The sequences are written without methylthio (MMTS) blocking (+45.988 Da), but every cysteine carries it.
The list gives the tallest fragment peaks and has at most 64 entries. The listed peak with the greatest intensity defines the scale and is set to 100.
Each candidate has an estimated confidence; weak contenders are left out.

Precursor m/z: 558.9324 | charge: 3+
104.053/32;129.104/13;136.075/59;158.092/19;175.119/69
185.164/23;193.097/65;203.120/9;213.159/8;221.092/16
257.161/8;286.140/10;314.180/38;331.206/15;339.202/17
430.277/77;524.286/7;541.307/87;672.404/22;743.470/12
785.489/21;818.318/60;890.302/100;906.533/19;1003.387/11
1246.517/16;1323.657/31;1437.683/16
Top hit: GYMVGSAADLLEVGVR + a calcium ion in place of two protons (+37.947 Da) (site open) [0.40]
Neutral mass: 1673.775 Da
Fragment ions: {"890.30": "b9", "541.31": "y5-H2O", "430.28": "y4", "175.12": "y1", "193.10": "a2", "136.08": "Imm-Y", "314.18": "y3-NH3", "104.05": "Imm-M", "1323.66": "y13", "672.40": "y6", "785.49": "y7", "158.09": "y1-NH3", "1437.68": "y14-NH3", "221.09": "b2", "331.21": "y3", "1003.39": "b10", "286.14": "EVG internal", "257.16": "y2-NH3"}

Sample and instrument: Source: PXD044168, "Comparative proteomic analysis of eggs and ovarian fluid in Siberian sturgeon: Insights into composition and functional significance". The analysed material came from Acipenser baerii. Digestion protease: trypsin. The instrument in this experiment was Orbitrap Exploris 480.